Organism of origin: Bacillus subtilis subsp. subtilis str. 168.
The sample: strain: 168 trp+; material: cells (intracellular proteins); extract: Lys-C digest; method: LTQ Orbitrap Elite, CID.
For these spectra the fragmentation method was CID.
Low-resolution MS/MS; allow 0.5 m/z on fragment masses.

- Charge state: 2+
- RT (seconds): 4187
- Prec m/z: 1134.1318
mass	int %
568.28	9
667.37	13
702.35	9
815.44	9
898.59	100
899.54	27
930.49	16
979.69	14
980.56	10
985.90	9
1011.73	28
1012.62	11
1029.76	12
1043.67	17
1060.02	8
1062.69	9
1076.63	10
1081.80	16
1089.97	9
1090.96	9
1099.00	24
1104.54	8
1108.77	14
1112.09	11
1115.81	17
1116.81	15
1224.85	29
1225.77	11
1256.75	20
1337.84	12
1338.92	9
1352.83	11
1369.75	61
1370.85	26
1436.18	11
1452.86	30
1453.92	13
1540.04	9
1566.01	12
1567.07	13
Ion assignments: 702.35 b6, 815.44 b7, 898.59 y8, 899.54 y8 13C, 930.49 b8, 1011.73 y9, 1012.62 y9 13C, 1043.67 b9, 1224.85 y11, 1225.77 y11 13C, 1256.75 b11, 1337.84 y12, 1338.92 y12 13C, 1352.83 b12-NH3, 1369.75 b12, 1370.85 b12 13C, 1452.86 y13, 1453.92 y13 13C, 1566.01 y14, 1567.07 y14 13C
Likeliest peptide: M(ox)ELQLALDLVNIPEAIELVK
Estimated probability: 90%
Next best: nothing close
Precursor mass error: -0.2 ppm
Backbone bonds with an ion: 6 of 19
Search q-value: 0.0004
Precursor neutral mass: 2266.249 Da
Residues whose order the peaks leave open: M1-A6, V10-N11, P13-K20